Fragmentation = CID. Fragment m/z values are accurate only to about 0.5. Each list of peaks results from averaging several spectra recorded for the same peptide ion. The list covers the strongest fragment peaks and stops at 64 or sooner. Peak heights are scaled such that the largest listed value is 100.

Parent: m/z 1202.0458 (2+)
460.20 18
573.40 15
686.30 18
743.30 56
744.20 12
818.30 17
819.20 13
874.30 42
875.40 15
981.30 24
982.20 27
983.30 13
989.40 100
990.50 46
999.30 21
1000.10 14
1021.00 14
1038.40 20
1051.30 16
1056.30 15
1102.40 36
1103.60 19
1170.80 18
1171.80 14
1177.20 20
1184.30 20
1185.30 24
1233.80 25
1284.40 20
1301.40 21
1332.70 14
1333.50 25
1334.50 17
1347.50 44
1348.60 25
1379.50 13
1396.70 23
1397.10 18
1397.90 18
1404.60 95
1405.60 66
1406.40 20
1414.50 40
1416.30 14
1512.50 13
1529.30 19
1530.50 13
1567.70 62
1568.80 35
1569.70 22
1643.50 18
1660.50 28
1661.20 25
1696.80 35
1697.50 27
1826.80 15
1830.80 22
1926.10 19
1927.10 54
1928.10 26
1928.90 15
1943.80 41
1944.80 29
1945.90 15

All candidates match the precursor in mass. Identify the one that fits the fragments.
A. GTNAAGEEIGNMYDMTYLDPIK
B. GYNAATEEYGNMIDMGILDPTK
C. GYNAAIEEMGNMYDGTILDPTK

Pick B, GYNAATEEYGNMIDMGILDPTK.

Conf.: 99%
Peak identities: [(460.20, "y4+"), (573.40, "y5+"), (686.30, "y6+"), (743.30, "y7+"), (744.20, "y7+ isotope"), (818.30, "b8-H2O+"), (874.30, "y8+"), (875.40, "y8+ isotope"), (981.30, "b9-H2O+"), (982.20, "b9-NH3+"), (983.30, "b9-NH3+ isotope"), (989.40, "y9+"), (990.50, "y9+ isotope"), (999.30, "b9+"), (1038.40, "b10-H2O+"), (1056.30, "b10+"), (1102.40, "y10+"), (1103.60, "y10+ isotope"), (1284.40, "b12-NH3+"), (1301.40, "b12+"), (1347.50, "y12+"), (1348.60, "y12+ isotope"), (1404.60, "y13+"), (1405.60, "y13+ isotope"), (1414.50, "b13+"), (1512.50, "b14-NH3+"), (1567.70, "y14+"), (1568.80, "y14+ isotope"), (1643.50, "b15-NH3+"), (1660.50, "b15+"), (1696.80, "y15+"), (1830.80, "b17+"), (1927.10, "y17+"), (1928.10, "y17+ isotope"), (1943.80, "b18+"), (1944.80, "b18+ isotope")]